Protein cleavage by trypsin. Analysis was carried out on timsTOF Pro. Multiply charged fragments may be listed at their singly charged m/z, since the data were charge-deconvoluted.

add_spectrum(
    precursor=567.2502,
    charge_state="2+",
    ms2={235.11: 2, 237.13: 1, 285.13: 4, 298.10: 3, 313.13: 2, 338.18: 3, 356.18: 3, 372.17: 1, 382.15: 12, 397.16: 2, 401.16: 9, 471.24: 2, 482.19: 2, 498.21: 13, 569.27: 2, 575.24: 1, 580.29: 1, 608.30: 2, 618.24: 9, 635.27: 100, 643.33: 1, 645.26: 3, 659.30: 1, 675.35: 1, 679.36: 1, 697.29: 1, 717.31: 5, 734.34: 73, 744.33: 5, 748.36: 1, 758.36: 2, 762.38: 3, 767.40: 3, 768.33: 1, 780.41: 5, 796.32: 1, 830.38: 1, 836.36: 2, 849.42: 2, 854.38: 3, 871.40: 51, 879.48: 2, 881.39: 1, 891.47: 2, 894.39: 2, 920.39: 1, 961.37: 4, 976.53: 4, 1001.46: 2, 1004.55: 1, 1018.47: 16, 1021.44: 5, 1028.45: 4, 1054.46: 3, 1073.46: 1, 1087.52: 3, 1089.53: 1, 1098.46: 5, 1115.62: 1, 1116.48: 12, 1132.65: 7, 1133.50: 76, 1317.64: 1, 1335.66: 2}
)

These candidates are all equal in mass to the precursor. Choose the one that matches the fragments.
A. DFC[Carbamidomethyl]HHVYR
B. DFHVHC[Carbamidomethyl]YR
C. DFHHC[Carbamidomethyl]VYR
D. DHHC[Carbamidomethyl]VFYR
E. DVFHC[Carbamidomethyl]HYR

Selected: B, DFHVHC[Carbamidomethyl]YR.

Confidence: near certain, 99%
Identified fragments: {"338.18": "y2+", "498.21": "y3+", "635.27": "y4+", "734.34": "y5+", "871.40": "y6+", "1018.47": "y7+", "796.32": "b6+", "618.24": "y4-NH3+", "717.31": "y5-NH3+", "854.38": "y6-NH3+", "382.15": "b3-H2O+", "235.11": "a2+", "372.17": "a3+", "768.33": "a6+", "1133.50": "precursor+", "285.13": "internal FH", "298.10": "internal HC[Carbamidomethyl]", "397.16": "internal VHC[Carbamidomethyl]"}